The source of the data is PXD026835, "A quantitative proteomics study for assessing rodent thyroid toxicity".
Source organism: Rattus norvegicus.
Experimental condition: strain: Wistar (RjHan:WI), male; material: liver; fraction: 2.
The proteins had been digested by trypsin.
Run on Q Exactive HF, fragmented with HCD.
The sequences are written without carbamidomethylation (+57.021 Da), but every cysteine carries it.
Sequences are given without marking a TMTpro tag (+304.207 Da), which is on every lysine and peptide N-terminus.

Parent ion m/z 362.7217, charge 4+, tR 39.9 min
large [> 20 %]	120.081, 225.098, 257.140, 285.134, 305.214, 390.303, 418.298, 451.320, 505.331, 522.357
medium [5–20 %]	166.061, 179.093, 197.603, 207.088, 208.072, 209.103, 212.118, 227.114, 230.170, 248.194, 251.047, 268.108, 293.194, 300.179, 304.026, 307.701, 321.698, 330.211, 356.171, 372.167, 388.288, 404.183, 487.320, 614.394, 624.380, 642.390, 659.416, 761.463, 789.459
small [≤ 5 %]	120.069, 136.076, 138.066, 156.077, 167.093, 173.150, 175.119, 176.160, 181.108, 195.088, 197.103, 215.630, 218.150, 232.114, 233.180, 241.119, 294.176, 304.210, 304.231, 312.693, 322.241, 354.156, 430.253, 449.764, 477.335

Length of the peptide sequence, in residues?
7 amino acid residues.

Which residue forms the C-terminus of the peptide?
Residue: lysine (K).

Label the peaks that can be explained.
451.320 = y1 | 522.357 = y2 | 659.416 = y3 | 330.211 = y3^2 | 418.298 = b1 | 505.331 = b2 | 642.390 = b3 | 321.698 = b3^2 | 789.459 = b4 | 487.320 = b2-H2O | 624.380 = b3-H2O | 312.693 = b3-H2O^2 | 390.303 = a1 | 477.335 = a2 | 614.394 = a3 | 761.463 = a4 | 181.108 = int(HA-CO) | 197.103 = int(SH-CO) | 207.088 = int(SH-H2O) | 209.103 = int(HA) | 225.098 = int(SH) | 257.140 = int(HF-CO) | 285.134 = int(HF) | 354.156 = int(SHF-H2O) | 356.171 = int(FHA) | 372.167 = int(SHF) | 120.081 = imm. F | 305.214 = cleaved tag

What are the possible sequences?
LSHFHAK (near certain, 99%)

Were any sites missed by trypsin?
There are none.